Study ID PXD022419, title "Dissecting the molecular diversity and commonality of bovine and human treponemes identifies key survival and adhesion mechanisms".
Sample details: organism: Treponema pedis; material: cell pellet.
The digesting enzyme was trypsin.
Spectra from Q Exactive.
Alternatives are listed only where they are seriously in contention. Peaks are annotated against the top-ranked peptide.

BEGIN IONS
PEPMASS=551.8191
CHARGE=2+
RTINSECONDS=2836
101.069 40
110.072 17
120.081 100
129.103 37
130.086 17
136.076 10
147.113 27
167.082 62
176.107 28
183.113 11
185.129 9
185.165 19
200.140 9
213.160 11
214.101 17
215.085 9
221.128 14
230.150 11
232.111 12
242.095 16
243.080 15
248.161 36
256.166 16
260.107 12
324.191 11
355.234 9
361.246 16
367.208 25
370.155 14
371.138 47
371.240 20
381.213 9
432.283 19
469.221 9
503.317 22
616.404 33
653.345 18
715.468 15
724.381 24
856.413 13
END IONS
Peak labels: b3-NH3 at 371.138, a1 at 101.069, y1-H2O at 129.103, y2 at 248.161, y6 at 616.404, y1 at 147.113, b7-H2O at 724.381, y5 at 503.317, internal-VL-CO at 185.165, y4 at 432.283, b6-H2O at 653.345, y1-NH3 at 130.086, internal-LAA at 256.166, b2-H2O at 242.095, y3 at 361.246, b2-NH3 at 243.080, y7 at 715.468, b3-H2O at 370.155, b2 at 260.107, a2 at 232.111, internal-VL at 213.160, y2-H2O at 230.150, b4-H2O at 469.221, internal-LA at 185.129, internal-VLAA at 355.234
ID: QMQVLAALTK
Conf.: very high
PTMs: none; Calculated mass: 1101.6216 Da; Error: +1.8 ppm; Matched intensity: 59%; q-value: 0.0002; From protein: methylaspartate ammonia-lyase (TPE_1176, S6A3L3); Residues whose order the peaks leave open: Q1-M2